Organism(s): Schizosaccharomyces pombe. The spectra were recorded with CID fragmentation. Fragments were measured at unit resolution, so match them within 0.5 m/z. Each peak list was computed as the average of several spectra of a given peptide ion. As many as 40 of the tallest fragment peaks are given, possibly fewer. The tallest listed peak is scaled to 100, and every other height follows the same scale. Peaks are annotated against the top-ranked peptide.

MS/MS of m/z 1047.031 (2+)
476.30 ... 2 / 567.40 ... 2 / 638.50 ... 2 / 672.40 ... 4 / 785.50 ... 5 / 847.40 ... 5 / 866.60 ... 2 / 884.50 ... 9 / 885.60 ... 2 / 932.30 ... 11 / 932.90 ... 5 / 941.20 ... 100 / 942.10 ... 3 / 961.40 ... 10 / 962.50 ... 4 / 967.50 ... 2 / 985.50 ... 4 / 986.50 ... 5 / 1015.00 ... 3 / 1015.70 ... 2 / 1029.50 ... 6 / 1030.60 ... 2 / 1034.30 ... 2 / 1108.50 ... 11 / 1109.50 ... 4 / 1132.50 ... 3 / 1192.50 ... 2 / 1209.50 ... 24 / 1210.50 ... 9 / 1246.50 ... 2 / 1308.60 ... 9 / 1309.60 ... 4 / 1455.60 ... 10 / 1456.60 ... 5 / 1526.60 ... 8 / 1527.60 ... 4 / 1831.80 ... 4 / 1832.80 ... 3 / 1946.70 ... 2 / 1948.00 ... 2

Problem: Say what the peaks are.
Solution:
ion	m/z
y4	476.30
b6	567.40
b7	638.50
b8	785.50
y7	847.40
b9-18	866.60
b9	884.50
b9 isotope	885.60
y17-18^2 or y17-17^2	932.30
y17^2	941.20
y8	961.40
y8 isotope	962.50
b10-18	967.50
b10	985.50
y9	1108.50
y9 isotope	1109.50
b11	1132.50
y10-17	1192.50
y10	1209.50
y10 isotope	1210.50
y11	1308.60
y11 isotope	1309.60
y12	1455.60
y12 isotope	1456.60
y13	1526.60
y13 isotope	1527.60
b17	1831.80
b17 isotope	1832.80

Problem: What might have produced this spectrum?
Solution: LVPSGIAFVTFNNQEDVDK
Confidence: secure

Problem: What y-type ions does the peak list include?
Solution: y4, y7, y8, y9, y10, y11, y12, y13 and y17.

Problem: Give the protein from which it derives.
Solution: Single-stranded TG1-3 DNA-binding protein (tcg1, Q9HEQ9), residues 87 to 105.

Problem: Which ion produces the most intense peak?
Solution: That peak, m/z 941.20, is y17^2: the last 17 residues (PSGIAFVTFNNQEDVDK), charge 2+.